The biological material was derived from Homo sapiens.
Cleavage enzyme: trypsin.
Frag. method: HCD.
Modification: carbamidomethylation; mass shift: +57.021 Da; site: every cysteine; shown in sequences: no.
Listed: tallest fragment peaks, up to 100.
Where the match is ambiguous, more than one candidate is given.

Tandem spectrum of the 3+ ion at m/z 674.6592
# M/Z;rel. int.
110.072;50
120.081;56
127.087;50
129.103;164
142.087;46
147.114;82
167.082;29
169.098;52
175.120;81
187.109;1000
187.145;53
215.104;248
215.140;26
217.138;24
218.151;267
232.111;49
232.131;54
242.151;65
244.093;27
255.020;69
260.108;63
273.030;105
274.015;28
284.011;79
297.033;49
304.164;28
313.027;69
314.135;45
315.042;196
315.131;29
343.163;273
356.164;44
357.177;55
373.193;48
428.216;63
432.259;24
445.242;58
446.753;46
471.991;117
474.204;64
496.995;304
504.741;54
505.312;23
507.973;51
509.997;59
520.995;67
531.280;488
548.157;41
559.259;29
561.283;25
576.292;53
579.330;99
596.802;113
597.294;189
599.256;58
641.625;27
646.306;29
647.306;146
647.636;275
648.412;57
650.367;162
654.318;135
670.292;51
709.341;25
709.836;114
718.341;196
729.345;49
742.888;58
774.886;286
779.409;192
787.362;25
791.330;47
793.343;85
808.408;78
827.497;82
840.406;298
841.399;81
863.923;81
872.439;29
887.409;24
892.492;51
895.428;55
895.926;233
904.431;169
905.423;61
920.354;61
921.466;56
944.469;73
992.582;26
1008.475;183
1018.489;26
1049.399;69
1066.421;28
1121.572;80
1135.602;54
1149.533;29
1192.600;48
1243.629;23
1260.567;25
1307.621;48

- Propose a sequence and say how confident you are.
  DVQMLQDAISKM[Oxidation]DPTDAK, probability 0.99

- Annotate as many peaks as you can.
  y(1)-H2O 129.103
y(1) 147.114
a(2) 187.109
b(2) 215.104
y(2) 218.151
internal-QM-CO 232.111
internal-LQ 242.151
internal-QD 244.093
internal-QM 260.108
internal-DPT 314.135
internal-QDA 315.131
b(3) 343.163
internal-LQD 357.177
internal-QML 373.193
internal-LQDA 428.216
b(4) 474.204
y(9)(2+) 504.741
y(5) 531.280
y(10)(2+) 561.283
y(11)(2+) 596.802
y(6) 646.306
y(12)(2+) 654.318
y(13)-H2O(2+) 709.341
y(13)-NH3(2+) 709.836
y(13)(2+) 718.341
y(7)-CH4SO 729.345
y(14)-CH4SO(2+) 742.888
y(14)(2+) 774.886
y(7) 793.343
y(15)-CH4SO(2+) 808.408
y(15)(2+) 840.406
y(16)-CH4SO(2+) 872.439
y(16)-H2O(2+) 895.428
y(16)-NH3(2+) 895.926
y(16)(2+) 904.431
y(9)-CH4SO 944.469
y(9) 1008.475
y(11) 1192.600
y(12)-CH4SO 1243.629
y(12) 1307.621

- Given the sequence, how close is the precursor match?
  Taking 674.6555 as the calculated m/z, the error equals +5.5 ppm.